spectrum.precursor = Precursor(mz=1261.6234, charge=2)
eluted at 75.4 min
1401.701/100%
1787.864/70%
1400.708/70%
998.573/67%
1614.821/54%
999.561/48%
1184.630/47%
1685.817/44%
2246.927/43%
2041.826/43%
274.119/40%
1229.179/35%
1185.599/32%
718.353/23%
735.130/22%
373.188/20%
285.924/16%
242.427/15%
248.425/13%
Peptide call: SWVYTVTADVSEGEPEAQTLAIR (90%)
Calculated monoisotopic mass: 2521.2336 Da; Precursor error: -0.6 ppm; Bonds covered: 5 of 22; From protein: Ran GTPase-binding protein (YRB1, A0A1D8PRQ3); Residues the ladder does not order: S1-W2, Y4-V10, S11-E12, G13-E14, P15-R23
Interpreted peaks:
1401.701/100% <y13+ isotope>
1787.864/70% <?>
1400.708/70% <y13+>
998.573/67% <y9+>
1614.821/54% <?>
999.561/48% <?>
1184.630/47% <y11+>
1685.817/44% <?>
2246.927/43% <?>
2041.826/43% <?>
274.119/40% <b2+>
1229.179/35% <?>
1185.599/32% <?>
718.353/23% <b6-H2O+>
735.130/22% <?>
373.188/20% <b3+>
285.924/16% <?>
242.427/15% <?>
248.425/13% <?>

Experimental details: The sample is from Candida albicans. Recorded for this sample: strain: T0; genotype: wild type; material: cells; medium: YPD; time: exponential phase (OD 1.0-1.5). The protein sample was treated with trypsin for digestion. The experiment used Q Exactive as its mass spectrometer.